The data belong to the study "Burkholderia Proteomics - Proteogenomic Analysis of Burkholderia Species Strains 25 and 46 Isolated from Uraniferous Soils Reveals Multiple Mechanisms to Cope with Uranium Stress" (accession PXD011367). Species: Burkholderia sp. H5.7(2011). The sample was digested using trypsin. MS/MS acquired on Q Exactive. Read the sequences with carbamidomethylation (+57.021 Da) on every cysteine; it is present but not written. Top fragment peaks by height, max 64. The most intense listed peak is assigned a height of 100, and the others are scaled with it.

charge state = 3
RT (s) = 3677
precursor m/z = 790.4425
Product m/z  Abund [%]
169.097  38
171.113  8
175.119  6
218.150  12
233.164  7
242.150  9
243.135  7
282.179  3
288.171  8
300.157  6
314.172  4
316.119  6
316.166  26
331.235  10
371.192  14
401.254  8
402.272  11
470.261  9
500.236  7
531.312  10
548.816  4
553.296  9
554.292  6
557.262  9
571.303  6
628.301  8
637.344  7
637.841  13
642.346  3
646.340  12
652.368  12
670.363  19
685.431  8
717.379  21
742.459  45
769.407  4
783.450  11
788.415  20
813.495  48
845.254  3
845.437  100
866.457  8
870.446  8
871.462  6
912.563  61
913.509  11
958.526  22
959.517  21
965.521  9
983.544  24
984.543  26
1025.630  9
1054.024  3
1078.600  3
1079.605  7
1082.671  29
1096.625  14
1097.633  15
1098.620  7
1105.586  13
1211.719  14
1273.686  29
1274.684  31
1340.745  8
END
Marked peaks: 218.150 y2 +AK, 331.235 y3 +L, 402.272 y4 +A, 531.312 y5 +E, 646.340 y6 +D, 717.379 y7 +A, 788.415 y8 +A, 845.437 y9 +G, 958.526 y10 +L, 1105.586 y11 +F, 553.296 y11^2, 1273.686 y13 +PA, 637.344 y13^2, 171.113 b2 +LG, 242.150 b3 +A, 371.192 b4 +E, 470.261 b5 +V, 571.303 b6 +T, 983.544 b10, 1096.625 b11 +L, 652.368 b7-H2O, 169.097 internal PA, 243.135 internal LE, 282.179 internal ALP, 300.157 internal AEV, 314.172 internal LEA, 316.166 internal PAF, 984.543 b10 M+1, 1097.633 b11 M+1, 1274.684 y13 M+1
Possible identities: {"LGAEVTVLEALPAFLGAADEALAK": "99%"}
Modified residues: none
Chemical formula: C108H177N25O34
Neutral mass: 2368.306 Da
Stretches of unproven order: L1-G2, V7-A10, P12-A13, A23-K24